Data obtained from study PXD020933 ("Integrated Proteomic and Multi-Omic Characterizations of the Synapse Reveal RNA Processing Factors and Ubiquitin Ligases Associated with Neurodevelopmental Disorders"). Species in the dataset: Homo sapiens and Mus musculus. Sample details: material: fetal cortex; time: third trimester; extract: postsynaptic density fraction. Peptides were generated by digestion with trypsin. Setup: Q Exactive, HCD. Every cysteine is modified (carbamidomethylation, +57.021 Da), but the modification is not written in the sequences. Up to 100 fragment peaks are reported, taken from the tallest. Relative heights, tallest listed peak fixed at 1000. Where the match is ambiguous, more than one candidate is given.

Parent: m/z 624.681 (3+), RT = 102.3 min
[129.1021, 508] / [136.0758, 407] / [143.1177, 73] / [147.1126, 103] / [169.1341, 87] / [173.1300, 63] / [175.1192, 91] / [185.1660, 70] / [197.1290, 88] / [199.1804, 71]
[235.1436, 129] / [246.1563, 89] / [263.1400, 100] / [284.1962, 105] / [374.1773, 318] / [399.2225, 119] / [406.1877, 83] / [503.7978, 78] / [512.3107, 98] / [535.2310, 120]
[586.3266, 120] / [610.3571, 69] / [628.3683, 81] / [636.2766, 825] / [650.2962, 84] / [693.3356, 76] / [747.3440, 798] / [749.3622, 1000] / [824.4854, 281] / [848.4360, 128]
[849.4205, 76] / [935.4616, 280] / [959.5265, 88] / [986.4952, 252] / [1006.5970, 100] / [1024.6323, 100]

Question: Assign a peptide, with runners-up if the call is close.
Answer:
1. LKESVAPVLSVLTECAR - 0.98

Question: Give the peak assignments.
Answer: 749.3622 (y6), 636.2766 (y5), 824.4854 (b8), 935.4616 (y8), 848.4360 (y7), 535.2310 (y4), 1006.5970 (b10-H2O), 175.1192 (y1), 246.1563 (y2), 197.1290 (int. PV), 169.1341 (int. PV-CO), 406.1877 (y3), 628.3683 (b6), 503.7978 (b10-H2O 2+), 610.3571 (b6-H2O)

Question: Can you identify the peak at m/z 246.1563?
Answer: m/z: 246.1563 | Ion: y2 | Description: the last 2 residues (AR), charge 1+